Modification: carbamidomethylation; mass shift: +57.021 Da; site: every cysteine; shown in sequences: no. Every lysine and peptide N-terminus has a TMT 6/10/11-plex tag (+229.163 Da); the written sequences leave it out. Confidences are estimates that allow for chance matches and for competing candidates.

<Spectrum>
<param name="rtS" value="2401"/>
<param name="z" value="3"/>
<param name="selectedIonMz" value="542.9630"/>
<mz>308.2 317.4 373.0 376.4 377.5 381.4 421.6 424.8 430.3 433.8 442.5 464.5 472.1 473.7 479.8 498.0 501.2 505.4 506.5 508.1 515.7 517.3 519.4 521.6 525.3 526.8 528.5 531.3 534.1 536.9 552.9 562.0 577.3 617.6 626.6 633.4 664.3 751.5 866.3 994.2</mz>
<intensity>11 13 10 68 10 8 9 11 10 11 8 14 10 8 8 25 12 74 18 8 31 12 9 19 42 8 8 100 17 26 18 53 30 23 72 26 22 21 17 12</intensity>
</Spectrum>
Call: AYISSDQQEK 0.99
Mods: only the fixed ones | Share of listed intensity explained: 53% | From protein: Intraflagellar transport protein 81 homolog (IFT81, Q8WYA0) | Taxon: Homo sapiens | Precursor neutral mass: 1625.867 Da | Order not shown by the fragments: A1-I3
Peaks accounted for:
mz,ion
505.4,y2
633.4,y3
317.4,y3²⁺
381.4,y4²⁺
577.3,b3
664.3,b4
751.5,b5
866.3,b6
433.8,b6²⁺
498.0,b7²⁺
562.0,b8²⁺
626.6,b9²⁺
424.8,b6-H2O²⁺
552.9,b8-H2O²⁺
376.4,y1 or b5²⁺
506.5,y2 M+1

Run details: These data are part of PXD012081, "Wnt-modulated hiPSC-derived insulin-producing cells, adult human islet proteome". The sample material stems from Homo sapiens. Sample details: run type: fraction series; material: hiPSC-derived pancreatic endocrine cells and adult pancreatic islets (mixed in TMT pool); extract: basic pH reversed-phase peptide fraction. Digestion protease: trypsin. Setup: Orbitrap Fusion, CID. Fragment tolerance: 0.5 m/z.